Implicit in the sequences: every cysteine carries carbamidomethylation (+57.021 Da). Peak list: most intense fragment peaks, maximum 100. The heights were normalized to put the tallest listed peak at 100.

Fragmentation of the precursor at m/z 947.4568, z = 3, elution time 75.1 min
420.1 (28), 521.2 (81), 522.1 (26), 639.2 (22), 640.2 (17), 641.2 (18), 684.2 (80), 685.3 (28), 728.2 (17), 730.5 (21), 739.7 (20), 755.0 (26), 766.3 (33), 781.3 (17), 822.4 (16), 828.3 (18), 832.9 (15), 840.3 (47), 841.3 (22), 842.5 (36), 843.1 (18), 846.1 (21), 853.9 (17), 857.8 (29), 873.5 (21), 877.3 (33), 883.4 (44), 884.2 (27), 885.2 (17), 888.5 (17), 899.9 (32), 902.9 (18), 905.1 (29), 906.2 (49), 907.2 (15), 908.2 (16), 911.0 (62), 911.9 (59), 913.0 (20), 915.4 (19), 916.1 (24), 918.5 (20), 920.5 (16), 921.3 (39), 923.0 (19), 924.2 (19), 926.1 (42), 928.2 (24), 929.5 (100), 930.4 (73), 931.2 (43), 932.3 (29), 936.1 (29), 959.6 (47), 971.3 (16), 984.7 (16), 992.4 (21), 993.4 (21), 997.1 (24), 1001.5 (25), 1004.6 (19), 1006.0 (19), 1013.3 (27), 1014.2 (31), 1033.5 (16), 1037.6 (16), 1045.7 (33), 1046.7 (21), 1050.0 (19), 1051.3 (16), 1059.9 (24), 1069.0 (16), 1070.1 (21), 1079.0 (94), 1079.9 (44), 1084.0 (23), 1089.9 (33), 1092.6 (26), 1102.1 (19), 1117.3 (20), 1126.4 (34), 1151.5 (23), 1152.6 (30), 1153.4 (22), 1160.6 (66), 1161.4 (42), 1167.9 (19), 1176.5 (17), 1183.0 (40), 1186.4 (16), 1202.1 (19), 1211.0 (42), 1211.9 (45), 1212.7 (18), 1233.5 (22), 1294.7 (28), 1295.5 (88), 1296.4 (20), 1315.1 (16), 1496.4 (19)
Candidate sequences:
#1 PLIMALSNPTLQSECTAEEAYTWSK - 90%
Mods: only the fixed ones | Theoretical neutral mass: 2839.3408 Da | Measured neutral mass: 2839.349 Da
Annotation:
| m/z | ion |
|---|---|
| 420.1 | y3 |
| 521.2 | y4 |
| 522.1 | y4 13C |
| 639.2 | b6 |
| 684.2 | y5 |
| 685.3 | y5 13C |
| 781.3 | y13^2+ |
| 822.4 | b8-H2O |
| 828.3 | b15^2+ |
| 840.3 | b8 |
| 841.3 | b8 13C |
| 1013.3 | y8 |
| 1070.1 | b20-H2O^2+ |
| 1079.0 | b20^2+ |
| 1151.5 | b11 |
| 1160.6 | b21^2+ |
| 1202.1 | b22-H2O^2+ |
| 1211.0 | b22^2+ |

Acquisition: Enzyme used for proteolysis: trypsin. The fragmentation method was CID. Fragment masses are of low resolution, good to about 0.5 m/z.